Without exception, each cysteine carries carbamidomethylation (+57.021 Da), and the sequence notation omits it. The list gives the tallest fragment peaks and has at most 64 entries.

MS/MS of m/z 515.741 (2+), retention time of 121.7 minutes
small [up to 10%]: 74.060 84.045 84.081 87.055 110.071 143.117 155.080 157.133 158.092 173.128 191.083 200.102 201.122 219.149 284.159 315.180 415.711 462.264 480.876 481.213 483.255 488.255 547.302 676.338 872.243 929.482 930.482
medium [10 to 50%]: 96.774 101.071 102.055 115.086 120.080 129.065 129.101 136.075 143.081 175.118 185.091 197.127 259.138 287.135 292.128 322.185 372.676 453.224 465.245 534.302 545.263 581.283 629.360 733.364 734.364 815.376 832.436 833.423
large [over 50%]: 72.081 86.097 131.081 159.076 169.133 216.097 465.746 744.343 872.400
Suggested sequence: SAGAYQMFR - 99%
PTMs: none | Molecular formula: C45H67N13O13S | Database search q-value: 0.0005 | Precursor neutral mass: 1029.467 Da
Peak assignments:
ion	m/z
imm. Q-17	84.045
imm. Q	101.071
imm. F	120.080
int(AG)	129.065
a2	131.081
imm. Y	136.075
y1-17	158.092
b2	159.076
y1	175.118
int(AGA)	200.102
b3	216.097
a4	259.138
b4	287.135
int(YQ)	292.128
y2	322.185
y5^2+	372.676
y3	453.224
y4	581.283
y5	744.343
y6	815.376
y7	872.400

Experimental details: Digestion was done with trypsin. Fragmentation by HCD; spectra measured on Q Exactive.